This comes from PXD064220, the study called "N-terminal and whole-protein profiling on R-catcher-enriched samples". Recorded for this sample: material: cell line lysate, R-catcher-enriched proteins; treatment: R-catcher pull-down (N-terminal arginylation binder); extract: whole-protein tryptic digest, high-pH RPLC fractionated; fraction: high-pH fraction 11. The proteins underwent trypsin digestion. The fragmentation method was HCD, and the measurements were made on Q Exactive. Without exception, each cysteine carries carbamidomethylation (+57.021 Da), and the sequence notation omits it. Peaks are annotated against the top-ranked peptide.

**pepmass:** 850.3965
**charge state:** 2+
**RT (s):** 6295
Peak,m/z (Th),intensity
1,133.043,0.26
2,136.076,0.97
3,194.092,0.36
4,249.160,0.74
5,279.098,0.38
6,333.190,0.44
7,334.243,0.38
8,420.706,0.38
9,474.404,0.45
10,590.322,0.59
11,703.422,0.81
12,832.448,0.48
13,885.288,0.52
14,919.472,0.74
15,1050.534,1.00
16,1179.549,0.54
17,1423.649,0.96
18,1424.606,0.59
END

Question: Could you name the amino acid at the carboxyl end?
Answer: Arginine (R).

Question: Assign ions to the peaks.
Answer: {"1050.534": "y9", "136.076": "immonium Y", "1423.649": "y12", "703.422": "y6", "919.472": "y8", "249.160": "a2", "1424.606": "b12", "590.322": "y5", "1179.549": "y10", "832.448": "y7", "279.098": "internal YD"}

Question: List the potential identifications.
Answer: IYDEEMSELSNLTR (high)

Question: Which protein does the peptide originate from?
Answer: LON peptidase N-terminal domain and RING finger protein 2 (LONRF2, Q1L5Z9), residues 523 to 536.

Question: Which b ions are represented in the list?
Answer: b12.

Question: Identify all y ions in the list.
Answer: y5, y6, y7, y8, y9, y10 and y12.